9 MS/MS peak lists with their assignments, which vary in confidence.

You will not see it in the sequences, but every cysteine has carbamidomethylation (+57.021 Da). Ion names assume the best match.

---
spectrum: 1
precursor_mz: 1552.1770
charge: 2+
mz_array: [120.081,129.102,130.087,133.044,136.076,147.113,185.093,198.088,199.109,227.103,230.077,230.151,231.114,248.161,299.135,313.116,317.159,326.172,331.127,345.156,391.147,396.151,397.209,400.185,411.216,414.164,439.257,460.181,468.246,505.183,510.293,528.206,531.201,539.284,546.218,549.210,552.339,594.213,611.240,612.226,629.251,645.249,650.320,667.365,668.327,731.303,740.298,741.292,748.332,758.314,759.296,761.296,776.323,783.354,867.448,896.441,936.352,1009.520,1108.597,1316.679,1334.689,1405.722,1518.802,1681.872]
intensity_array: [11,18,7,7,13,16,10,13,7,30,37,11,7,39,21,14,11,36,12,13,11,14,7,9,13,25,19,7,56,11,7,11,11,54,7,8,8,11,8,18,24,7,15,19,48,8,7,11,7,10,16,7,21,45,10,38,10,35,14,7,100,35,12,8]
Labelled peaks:
147.113  y1 +K
248.161  y2 +T
468.246  y4 +GY
539.284  y5 +A
668.327  y6 +E
783.354  y7 +D
896.441  y8 +L
1009.520  y9 +L
1108.597  y10 +V
1334.689  y12 +PE
1405.722  y13 +A
1518.802  y14 +L
1681.872  y15 +Y
230.077  b2 +ND
331.127  b3 +T
546.218  b5 +TN
129.102  y1-H2O
130.087  y1-NH3
230.151  y2-H2O
650.320  y6-H2O
1316.679  y12-H2O
313.116  b3-H2O
414.164  b4-H2O
528.206  b5-H2O
629.251  b6-H3PO4
776.323  b7-H3PO4
936.352  b8-H3PO4
199.109  internal-PE-CO
227.103  internal-PE
326.172  internal-PEV
397.209  internal-APEV
439.257  internal-PEVL
552.339  internal-PEVLL
667.365  internal-PEVLLD
120.081  immonium F
133.044  immonium C(cam)
136.076  immonium Y
Ranking:
1. NDTTNT[Phospho]FCGTTEYLAPEVLLDEAGYTK: 40%
2. NDTTNTFCGTT[Phospho]EYLAPEVLLDEAGYTK: 35%
3. NDTTNTFCGT[Phospho]TEYLAPEVLLDEAGYTK: 20%

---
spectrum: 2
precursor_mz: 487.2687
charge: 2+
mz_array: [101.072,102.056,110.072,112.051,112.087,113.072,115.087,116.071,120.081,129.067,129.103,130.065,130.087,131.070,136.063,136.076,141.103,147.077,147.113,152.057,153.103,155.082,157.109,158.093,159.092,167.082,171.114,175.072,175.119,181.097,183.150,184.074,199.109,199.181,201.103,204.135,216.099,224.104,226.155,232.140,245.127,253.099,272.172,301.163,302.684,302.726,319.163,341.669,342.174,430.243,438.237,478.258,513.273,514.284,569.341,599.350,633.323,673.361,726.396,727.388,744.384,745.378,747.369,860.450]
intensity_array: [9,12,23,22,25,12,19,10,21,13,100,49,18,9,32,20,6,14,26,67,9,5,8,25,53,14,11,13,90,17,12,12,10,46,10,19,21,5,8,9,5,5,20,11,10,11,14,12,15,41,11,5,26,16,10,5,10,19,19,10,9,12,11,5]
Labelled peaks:
147.113  y1 +K
204.135  y2 +G
319.163  y3 +D
633.323  y6 +TNV
747.369  y7 +N
860.450  y8 +L
129.103  y1-H2O
130.087  y1-NH3
201.103  y4-NH3++
199.181  a2
Ranking:
1. LLNTNVDGK: 90%
Calculated monoisotopic mass: 972.5240 Da

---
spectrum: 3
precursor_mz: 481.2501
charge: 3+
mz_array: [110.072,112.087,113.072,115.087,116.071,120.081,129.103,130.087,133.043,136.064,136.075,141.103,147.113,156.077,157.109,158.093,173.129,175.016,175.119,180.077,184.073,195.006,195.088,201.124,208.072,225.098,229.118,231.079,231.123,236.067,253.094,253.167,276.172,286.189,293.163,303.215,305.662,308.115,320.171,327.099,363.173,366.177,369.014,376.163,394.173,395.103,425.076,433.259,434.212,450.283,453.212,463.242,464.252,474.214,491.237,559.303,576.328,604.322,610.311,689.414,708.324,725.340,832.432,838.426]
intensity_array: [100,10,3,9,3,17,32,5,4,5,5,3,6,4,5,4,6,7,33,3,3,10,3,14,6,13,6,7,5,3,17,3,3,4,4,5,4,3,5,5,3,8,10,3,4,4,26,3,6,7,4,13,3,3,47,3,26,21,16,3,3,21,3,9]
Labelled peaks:
175.119  y1 +R
303.215  y2 +K
450.283  y3 +F
610.311  y4 +C
305.662  y4++
725.340  y5 +D
363.173  y5++
838.426  y6 +I
320.171  b2 +RY
434.212  b3 +N
491.237  b4 +G
604.322  b5 +I
832.432  b7 +ID
157.109  y1-H2O
158.093  y1-NH3
286.189  y2-NH3
433.259  y3-NH3
708.324  y5-NH3
474.214  b4-NH3
463.242  a4
576.328  a5
112.087  immonium R-NH3
120.081  immonium F
133.043  immonium C(cam)
136.075  immonium Y
Ranking:
1. RYNGIIDCFKR: 99%
Calculated monoisotopic mass: 1440.7296 Da

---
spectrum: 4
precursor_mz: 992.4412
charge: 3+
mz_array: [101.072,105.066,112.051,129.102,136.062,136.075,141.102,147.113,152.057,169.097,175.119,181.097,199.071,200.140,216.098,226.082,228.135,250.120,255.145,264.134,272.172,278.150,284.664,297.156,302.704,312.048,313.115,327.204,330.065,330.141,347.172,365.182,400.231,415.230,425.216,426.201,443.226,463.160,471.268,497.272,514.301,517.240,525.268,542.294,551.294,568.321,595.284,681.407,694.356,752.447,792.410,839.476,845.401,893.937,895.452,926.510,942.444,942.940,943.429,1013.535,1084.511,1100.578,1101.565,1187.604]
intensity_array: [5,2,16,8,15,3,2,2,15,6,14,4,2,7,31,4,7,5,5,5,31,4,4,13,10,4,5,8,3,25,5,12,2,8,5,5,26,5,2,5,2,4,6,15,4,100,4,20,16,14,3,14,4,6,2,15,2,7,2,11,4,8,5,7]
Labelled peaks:
175.119  y1 +R
272.172  y2 +P
400.231  y3 +Q
471.268  y4 +A
568.321  y5 +P
284.664  y5++
681.407  y6 +L
752.447  y7 +A
839.476  y8 +S
926.510  y9 +S
1013.535  y10 +S
1100.578  y11 +S
1187.604  y12 +S
216.098  b2 +SQ
330.141  b3 +N
443.226  b4 +L
542.294  b5 +V
255.145  y2-NH3
551.294  y5-NH3
893.937  y19-H3PO4++
199.071  b2-NH3
313.115  b3-NH3
425.216  b4-H2O
426.201  b4-NH3
525.268  b5-NH3
415.230  a4
514.301  a5
141.102  internal-PA-CO
169.097  internal-PA
200.140  internal-NL-CO
228.135  internal-NL
297.156  internal-PAQ
327.204  internal-NLV
463.160  internal-ST[Phospho]PP
101.072  immonium Q
Ranking:
1. SQNLVST[Phospho]PPST[Phospho]PSGTSSSSSSSALPAQPR: 30%
2. SQNLVST[Phospho]PPSTPSGTS[Phospho]SSSSSSALPAQPR: 10%
3. SQNLVST[Phospho]PPSTPSGTSS[Phospho]SSSSSALPAQPR: 10%
4. SQNLVS[Phospho]TPPST[Phospho]PSGTSSSSSSSALPAQPR: 5%
5. something else: 45%

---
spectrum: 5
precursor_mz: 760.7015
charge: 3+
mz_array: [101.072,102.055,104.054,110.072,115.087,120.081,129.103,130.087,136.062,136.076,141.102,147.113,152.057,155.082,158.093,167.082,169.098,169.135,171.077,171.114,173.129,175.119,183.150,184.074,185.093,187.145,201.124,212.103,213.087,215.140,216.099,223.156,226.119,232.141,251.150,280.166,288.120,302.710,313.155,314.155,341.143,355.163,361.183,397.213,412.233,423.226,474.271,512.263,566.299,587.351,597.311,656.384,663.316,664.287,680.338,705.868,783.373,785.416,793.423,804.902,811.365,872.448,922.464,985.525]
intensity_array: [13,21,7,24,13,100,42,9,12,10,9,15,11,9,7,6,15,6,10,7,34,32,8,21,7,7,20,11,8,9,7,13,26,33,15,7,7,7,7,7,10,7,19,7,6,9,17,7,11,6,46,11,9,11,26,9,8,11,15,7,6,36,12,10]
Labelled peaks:
175.119  y1 +R
232.141  y2 +G
361.183  y3 +E
474.271  y4 +L
587.351  y5 +I
251.150  b2 +HI
566.299  b5 +SLD
680.338  b6 +N
793.423  b7 +L
397.213  b7++
922.464  b8 +E
512.263  b9++ +T
158.093  y1-NH3
785.416  y7-H3PO4
872.448  y8-H3PO4
985.525  y9-H3PO4
663.316  b6-NH3
223.156  a2
102.055  immonium E
110.072  immonium H
Ranking:
1. HISLDNLETSSISES[Phospho]ILEGR: 80%
2. HISLDNLETSSIS[Phospho]ESILEGR: 10%

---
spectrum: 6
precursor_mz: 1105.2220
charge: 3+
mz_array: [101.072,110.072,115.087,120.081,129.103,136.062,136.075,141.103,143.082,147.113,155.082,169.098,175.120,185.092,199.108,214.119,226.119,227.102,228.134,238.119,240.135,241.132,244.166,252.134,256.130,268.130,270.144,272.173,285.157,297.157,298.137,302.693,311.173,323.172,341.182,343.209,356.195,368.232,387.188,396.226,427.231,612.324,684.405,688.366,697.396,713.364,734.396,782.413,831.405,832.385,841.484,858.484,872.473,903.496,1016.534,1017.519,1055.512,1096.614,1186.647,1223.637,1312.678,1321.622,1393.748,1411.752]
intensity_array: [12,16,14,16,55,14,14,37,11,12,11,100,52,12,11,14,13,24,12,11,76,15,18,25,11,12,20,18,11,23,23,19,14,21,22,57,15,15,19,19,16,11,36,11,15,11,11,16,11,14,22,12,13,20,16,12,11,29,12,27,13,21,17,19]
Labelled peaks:
147.113  y1 +K
143.082  b2 +AA
214.119  b3 +A
285.157  b4 +A
356.195  b5 +A
427.231  b6 +A
129.103  y1-H2O
1312.678  b15-CH4SO
115.087  a2
101.072  immonium Q
120.081  immonium F
Ranking:
1. AAAAAAAAAAM[Oxidation]NTRFASDTTNSQTTTLPKPFTK: 60%
2. something else: 40%

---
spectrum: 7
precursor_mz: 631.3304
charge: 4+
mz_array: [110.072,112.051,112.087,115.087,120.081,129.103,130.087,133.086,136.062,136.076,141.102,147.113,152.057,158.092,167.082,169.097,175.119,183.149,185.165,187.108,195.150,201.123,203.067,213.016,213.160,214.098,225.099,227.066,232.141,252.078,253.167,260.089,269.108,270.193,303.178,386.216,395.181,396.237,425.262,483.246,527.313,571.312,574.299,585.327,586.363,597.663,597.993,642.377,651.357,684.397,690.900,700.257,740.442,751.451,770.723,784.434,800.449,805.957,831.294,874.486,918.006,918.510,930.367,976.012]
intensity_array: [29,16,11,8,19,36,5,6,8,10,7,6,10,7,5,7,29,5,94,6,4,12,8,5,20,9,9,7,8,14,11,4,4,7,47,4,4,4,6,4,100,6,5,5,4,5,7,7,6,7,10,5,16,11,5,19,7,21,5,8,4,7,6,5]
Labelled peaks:
175.119  y1 +R
303.178  y3 +GA
574.299  y6 +GVD
784.434  y8 +PI
527.313  y10++ +LR
690.900  y13++ +LVD
740.442  y14++ +V
805.957  y15++ +M
874.486  y16++ +H
918.006  y17++ +S
770.723  y22+++
213.160  b2 +LV
158.092  y1-NH3
195.150  b2-H2O
185.165  a2
169.097  internal-VS-H2O
187.108  internal-VS
203.067  internal-SD
225.099  internal-SH
260.089  internal-SDG
269.108  internal-HM
270.193  internal-LR
110.072  immonium H
112.087  immonium R-NH3
918.510  y17++ isotope
Ranking:
1. LVSDGTDSHMVLVDLRPIGVDGAR: 90%
Calculated monoisotopic mass: 2521.2959 Da

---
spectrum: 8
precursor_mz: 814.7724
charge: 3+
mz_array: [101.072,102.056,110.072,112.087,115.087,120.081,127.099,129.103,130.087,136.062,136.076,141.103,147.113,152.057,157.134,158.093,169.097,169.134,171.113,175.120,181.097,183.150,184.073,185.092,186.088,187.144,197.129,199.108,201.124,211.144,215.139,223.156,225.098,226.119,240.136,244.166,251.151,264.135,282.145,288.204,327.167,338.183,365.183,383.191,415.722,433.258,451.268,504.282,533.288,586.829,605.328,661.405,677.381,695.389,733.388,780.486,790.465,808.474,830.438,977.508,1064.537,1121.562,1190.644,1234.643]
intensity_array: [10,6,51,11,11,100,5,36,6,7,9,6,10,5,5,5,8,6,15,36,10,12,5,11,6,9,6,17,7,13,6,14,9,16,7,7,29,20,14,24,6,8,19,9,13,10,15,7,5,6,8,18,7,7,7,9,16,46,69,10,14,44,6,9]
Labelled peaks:
175.120  y1 +R
288.204  y2 +I
504.282  y4 +SE
605.328  y5 +T
733.388  y6 +Q
830.438  y7 +P
415.722  y7++
977.508  y8 +F
1064.537  y9 +S
1121.562  y10 +G
1234.643  y11 +I
251.151  b2 +HL
338.183  b3 +S
451.268  b4 +L
661.405  b6 +PL
808.474  b7 +F
158.093  y1-NH3
433.258  b4-H2O
790.465  b7-H2O
223.156  a2
171.113  internal-IG
181.097  internal-PT-H2O
183.150  internal-LP-CO
187.144  internal-TI-CO
197.129  internal-TI-H2O
199.108  internal-PT
201.124  internal-LS
211.144  internal-LP
215.139  internal-TI
226.119  internal-PQ
327.167  internal-PQT
101.072  immonium Q
102.056  immonium E
110.072  immonium H
112.087  immonium R-NH3
120.081  immonium F
Ranking:
1. HLSLPLFPTTTIGSFPQTSEIR: 99%
Calculated monoisotopic mass: 2441.2955 Da

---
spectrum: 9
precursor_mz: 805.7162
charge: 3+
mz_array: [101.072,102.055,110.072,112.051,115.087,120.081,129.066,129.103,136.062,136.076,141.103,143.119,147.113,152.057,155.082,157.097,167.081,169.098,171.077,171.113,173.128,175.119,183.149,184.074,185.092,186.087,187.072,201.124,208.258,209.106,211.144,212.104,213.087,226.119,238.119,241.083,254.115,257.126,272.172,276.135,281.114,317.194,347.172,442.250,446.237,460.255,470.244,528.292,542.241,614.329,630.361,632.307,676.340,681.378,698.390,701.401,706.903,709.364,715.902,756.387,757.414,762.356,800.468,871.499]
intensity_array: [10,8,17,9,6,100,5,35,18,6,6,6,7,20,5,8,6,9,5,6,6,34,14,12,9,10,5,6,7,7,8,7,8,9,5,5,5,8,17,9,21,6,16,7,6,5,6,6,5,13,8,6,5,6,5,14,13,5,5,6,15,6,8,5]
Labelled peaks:
175.119  y1 +R
317.194  y3 +AA
446.237  y4 +E
630.361  y6 +AL
701.401  y7 +A
800.468  y8 +V
871.499  y9 +A
276.135  b2 +QF
347.172  b3 +A
460.255  b4 +I
442.250  b4-H2O
101.072  a1
542.241  internal-PACNV
102.055  immonium E
120.081  immonium F
Ranking:
1. QFAIPACNVTS[Phospho]SSTAVAALEAAR: 25%
2. QFAIPACNVT[Phospho]SSSTAVAALEAAR: 20%
3. QFAIPACNVTSS[Phospho]STAVAALEAAR: 15%
4. QFAIPACNVTSSS[Phospho]TAVAALEAAR: 15%
5. something else: 25%

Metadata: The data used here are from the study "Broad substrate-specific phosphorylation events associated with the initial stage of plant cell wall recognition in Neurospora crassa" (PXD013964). Sample from Neurospora crassa. Protein cleavage by trypsin. The peptides were measured on Q Exactive.